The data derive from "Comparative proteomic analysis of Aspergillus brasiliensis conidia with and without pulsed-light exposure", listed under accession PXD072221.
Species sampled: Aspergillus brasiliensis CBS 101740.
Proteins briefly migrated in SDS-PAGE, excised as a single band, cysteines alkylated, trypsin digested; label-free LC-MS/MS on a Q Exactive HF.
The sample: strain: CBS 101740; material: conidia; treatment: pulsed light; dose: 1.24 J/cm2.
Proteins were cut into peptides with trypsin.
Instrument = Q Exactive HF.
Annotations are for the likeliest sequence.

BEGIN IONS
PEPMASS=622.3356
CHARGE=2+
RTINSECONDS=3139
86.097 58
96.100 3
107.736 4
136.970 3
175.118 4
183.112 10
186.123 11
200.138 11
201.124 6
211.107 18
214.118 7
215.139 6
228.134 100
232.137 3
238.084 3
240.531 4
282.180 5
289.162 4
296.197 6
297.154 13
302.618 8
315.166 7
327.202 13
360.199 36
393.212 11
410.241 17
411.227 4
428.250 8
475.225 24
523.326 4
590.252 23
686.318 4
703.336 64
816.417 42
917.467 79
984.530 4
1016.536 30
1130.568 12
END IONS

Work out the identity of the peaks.
175.118,y1
232.137,y2
289.162,y3
360.199,y4
475.225,y5
590.252,y6
703.336,y7
816.417,y8
917.467,y9
1016.536,y10
1130.568,y11
228.134,b2
327.202,b3
428.250,b4
211.107,b2-NH3
410.241,b4-H2O
411.227,b4-NH3
523.326,b5-H2O
200.138,a2
183.112,VT-H2O internal
186.123,NV-CO internal
201.124,VT internal
214.118,NV internal
215.139,TI internal
297.154,NVT-H2O internal
315.166,NVT internal
86.097,imm L/I

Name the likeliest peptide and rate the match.
INVTILDDAGGR
Assignment confidence: high

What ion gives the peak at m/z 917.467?
Ion: y9. m/z: 917.467. Corresponds to the last 9 residues (TILDDAGGR), charge 1+.